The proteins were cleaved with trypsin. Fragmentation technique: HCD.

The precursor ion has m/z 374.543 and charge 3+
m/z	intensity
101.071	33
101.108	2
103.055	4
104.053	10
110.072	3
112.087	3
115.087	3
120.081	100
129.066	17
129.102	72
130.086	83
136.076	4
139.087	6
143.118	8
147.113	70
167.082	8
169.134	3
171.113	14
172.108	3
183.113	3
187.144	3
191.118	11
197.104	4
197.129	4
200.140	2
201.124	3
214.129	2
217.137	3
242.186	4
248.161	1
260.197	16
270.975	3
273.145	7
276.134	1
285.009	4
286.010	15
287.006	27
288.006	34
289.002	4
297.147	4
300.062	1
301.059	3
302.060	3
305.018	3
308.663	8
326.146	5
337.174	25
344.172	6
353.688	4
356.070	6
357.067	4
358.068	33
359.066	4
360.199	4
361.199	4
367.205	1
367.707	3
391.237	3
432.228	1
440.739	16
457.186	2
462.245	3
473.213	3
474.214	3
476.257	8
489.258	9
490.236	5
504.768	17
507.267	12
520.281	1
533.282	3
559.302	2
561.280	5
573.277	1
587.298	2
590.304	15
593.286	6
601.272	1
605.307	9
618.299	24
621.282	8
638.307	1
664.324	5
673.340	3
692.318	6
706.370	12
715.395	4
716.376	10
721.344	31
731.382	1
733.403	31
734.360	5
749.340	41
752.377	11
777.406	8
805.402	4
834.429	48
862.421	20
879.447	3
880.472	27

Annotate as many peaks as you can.
120.081,immonium F
130.086,y1-NH3
129.102,y1-H2O
147.113,y1
834.429,a8
733.403,y6
880.472,y7
862.421,b8
504.768,y9++
440.739,y7++
260.197,y2
171.113,b2
716.376,y6-NH3
104.053,immonium M
143.118,a2
476.257,y8++
715.395,y6-H2O
361.199,internal FGR
242.186,y2-H2O
474.214,internal GREM
112.087,immonium R-NH3
391.237,y3
101.108,immonium K
520.281,y4
276.134,internal GAF
731.382,b7
432.228,y7-NH3++
367.205,y6++

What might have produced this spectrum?
IGAFGREMLK
Estimated probability: 99%

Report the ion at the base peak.
m/z 120.081 is assigned as immonium F, that is, the immonium ion of phenylalanine.

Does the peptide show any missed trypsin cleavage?
1, after R6.

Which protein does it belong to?
Serine palmitoyltransferase 2 (Sptlc2, P97363), residues 477 to 486; number of other genes with the same peptide: 1.